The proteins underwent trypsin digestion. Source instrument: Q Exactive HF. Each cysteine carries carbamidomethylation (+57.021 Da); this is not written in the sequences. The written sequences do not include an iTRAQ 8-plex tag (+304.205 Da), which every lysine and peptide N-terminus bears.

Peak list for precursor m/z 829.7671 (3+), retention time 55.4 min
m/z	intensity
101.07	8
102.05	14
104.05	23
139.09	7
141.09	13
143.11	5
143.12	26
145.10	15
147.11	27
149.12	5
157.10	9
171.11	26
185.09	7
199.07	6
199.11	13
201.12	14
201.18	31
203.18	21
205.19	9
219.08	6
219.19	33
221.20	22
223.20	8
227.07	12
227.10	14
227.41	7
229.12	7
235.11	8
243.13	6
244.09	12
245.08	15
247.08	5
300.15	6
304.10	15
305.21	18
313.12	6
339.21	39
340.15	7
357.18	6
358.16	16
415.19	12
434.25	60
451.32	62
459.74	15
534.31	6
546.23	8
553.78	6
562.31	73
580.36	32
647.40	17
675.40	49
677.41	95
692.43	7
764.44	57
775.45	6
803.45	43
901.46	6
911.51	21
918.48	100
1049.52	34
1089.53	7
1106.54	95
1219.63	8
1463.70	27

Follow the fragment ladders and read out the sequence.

The precursor ion at m/z 829.7671 carries charge 3+, so its neutral mass is 2486.279 Da.

For the y series, read from the C-terminus and start from water plus a proton (19.018):
y1 451.32: +432.30 = K(+304.21)
y2 580.36: +129.04 = E
y3 677.41: +97.05 = P
y4 764.44: +87.03 = S
y5 911.51: +147.07 = F
MH+ - last y ion: 1575.78 = a stretch that the mass alone does not identify

b series from the N-terminal end, starting value H+ (1.007):
b1 434.25: +433.24 = E with the terminal +304.21
b2 562.31: +128.06 = Q
b3 675.40: +113.09 = L/I
b4 803.45: +128.05 = Q
b5 918.48: +115.03 = D
b6 1049.52: +131.04 = M
b7 1106.54: +57.02 = G
b8 1219.63: +113.09 = L/I
b10 1463.70: +244.07 = tentatively D + E, or M(+15.99) + P, order unknown

b 1463.70 plus y 911.51 differs from the neutral mass plus two protons by 113.08 = L/I

The steps fix EQLQDMGL<gap 244.07>LFSPEK, where a mass stands for residues that they leave open. Leu and Ile weigh the same, so both are written L.

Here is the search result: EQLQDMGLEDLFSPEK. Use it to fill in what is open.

244.07 Da is ED, whose residues add up to 244.070.
The whole peptide comes to 2486.282 Da, against 2486.279 measured.

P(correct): 0.99
Ions assigned:
451.32	y1
580.36	y2
677.41	y3
339.21	y3^2+
764.44	y4
911.51	y5
434.25	b1
562.31	b2
675.40	b3
803.45	b4
918.48	b5
1049.52	b6
1106.54	b7
1219.63	b8
1463.70	b10
901.46	b5-NH3
534.31	a2
647.40	a3
143.12	internal-GL-CO
157.10	internal-SP-CO
171.11	internal-GL
185.09	internal-SP
199.11	internal-PE-CO
201.12	internal-DL-CO
219.08	internal-DM-CO
227.07	internal-ED-H2O
227.10	internal-PE
229.12	internal-DL
235.11	internal-FS
243.13	internal-LE
244.09	internal-QD
245.08	internal-ED
247.08	internal-DM
300.15	internal-GLE
304.10	internal-DMG
340.15	internal-LED-H2O
357.18	internal-LQD
358.16	internal-LED
101.07	immonium Q
102.05	immonium E
104.05	immonium M
305.21	intact tag